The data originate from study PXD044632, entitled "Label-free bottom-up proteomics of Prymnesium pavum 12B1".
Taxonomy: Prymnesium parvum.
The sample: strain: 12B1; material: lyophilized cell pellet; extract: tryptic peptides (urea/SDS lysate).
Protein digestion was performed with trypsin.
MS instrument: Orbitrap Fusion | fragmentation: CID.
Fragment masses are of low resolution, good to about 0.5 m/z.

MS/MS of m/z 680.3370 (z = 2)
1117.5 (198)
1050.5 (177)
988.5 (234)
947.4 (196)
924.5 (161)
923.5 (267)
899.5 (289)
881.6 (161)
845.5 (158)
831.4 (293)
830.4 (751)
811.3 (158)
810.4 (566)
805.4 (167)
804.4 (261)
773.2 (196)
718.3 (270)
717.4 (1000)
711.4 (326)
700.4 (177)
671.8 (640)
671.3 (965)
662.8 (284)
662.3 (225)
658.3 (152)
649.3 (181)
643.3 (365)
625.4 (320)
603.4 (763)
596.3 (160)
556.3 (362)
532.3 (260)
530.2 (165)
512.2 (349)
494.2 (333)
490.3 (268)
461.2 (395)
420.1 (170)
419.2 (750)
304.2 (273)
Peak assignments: y2 at 304.2, y3 at 419.2, y3 M+1 at 420.1, b5-H2O at 512.2, b5 at 530.2, y4 at 532.3, y5 at 603.4, b6-H2O at 625.4, b6 at 643.3, parent-H2O^2 at 671.3, y6-NH3 at 700.4, y6 at 717.4, y6 M+1 at 718.3, b8-H2O at 810.4, b8-H2O M+1 at 811.3, y7 at 830.4, y7 M+1 at 831.4, b9-H2O at 923.5, y9 at 988.5, y10 at 1117.5
Peptide call: ELESALNALDER 0.99
Mods: none | Mass error: -6.1 ppm | Backbone bonds with an ion: 8 of 11 | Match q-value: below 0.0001 | Protein match: Prokaryotic-type class I peptide chain release factors domain-containing protein (AB1Y20_004506, A0AB34IWN1) | Species: Prymnesium parvum | Precursor neutral mass: 1358.659 Da | Stretches of unproven order: E1-L2, S4-A5, E11-R12